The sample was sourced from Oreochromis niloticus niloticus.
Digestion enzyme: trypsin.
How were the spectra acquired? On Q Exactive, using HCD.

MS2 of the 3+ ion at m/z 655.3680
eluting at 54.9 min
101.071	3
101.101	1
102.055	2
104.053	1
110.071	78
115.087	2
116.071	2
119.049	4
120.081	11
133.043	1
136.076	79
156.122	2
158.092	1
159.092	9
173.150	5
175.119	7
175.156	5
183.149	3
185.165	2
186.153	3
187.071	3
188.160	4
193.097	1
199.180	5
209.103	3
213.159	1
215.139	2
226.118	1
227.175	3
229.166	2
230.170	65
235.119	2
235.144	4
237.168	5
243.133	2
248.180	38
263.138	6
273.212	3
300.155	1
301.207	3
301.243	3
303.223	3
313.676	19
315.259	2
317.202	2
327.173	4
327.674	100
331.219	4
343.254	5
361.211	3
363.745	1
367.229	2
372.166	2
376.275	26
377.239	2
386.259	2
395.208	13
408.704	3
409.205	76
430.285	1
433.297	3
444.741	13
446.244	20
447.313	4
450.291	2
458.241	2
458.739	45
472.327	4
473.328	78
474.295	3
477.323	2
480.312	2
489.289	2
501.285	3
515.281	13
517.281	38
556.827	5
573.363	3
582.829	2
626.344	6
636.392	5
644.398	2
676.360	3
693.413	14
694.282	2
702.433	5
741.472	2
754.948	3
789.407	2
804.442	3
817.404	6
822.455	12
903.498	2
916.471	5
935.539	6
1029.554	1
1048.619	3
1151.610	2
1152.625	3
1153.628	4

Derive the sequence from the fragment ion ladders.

A precursor at m/z 655.3680 with charge 3+ means a neutral mass of 1963.082 Da.

The y ladder begins at 19.018 (water plus a proton) and is read from the C-terminus:
y1 376.275: +357.257 = K(+229.16)
y2 473.328: +97.053 = P
y3 636.392: +163.064 = Y
y4 693.413: +57.021 = G
y5 822.455: +129.042 = E
y6 935.539: +113.084 = L/I
y7 1048.619: +113.080 = L/I
Delta (MH+ - last y): 915.47 = an unassigned stretch

From the N-terminus, the b series, with one proton (1.007) as its origin:
b1 331.219: +330.212 = T with the terminal +229.16
b2 446.244: +115.025 = D
b3 517.281: +71.037 = A
b5 817.404: +300.123 = a gap that could be H + Y, or N + W
b6 916.471: +99.067 = V
b7 1029.554: +113.083 = L/I

What the steps support is [TMT6plex]-TDA[300.123]VLLEGYPK[TMT6plex]; they leave the rest open. Read L as L or I.

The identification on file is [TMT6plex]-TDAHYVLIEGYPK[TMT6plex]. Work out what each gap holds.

300.123 Da is HY, whose residues add up to 300.122.
Its calculated mass is 1963.082 Da, and the precursor gives 1963.082.

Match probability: 0.99
Labelled peaks: [(102.06, "imm E"), (110.07, "imm H"), (136.08, "imm Y"), (185.17, "internal VL-CO"), (187.07, "internal DA"), (199.18, "internal LI-CO"), (209.10, "internal AH"), (213.16, "internal VL"), (215.14, "internal IE-CO"), (227.18, "internal LI"), (230.17, "intact tag"), (235.14, "internal YV-CO"), (237.17, "y2²⁺"), (243.13, "internal IE"), (263.14, "internal YV"), (300.16, "internal IEG"), (303.22, "a1"), (327.67, "b4²⁺"), (331.22, "b1"), (372.17, "internal AHY"), (376.28, "y1"), (409.21, "b5²⁺"), (446.24, "b2"), (458.74, "b6²⁺"), (473.33, "y2"), (489.29, "a3"), (515.28, "b7²⁺"), (517.28, "b3"), (636.39, "y3"), (693.41, "y4"), (789.41, "a5"), (804.44, "y5-H2O"), (817.40, "b5"), (822.46, "y5"), (916.47, "b6"), (935.54, "y6"), (1029.55, "b7"), (1048.62, "y7")]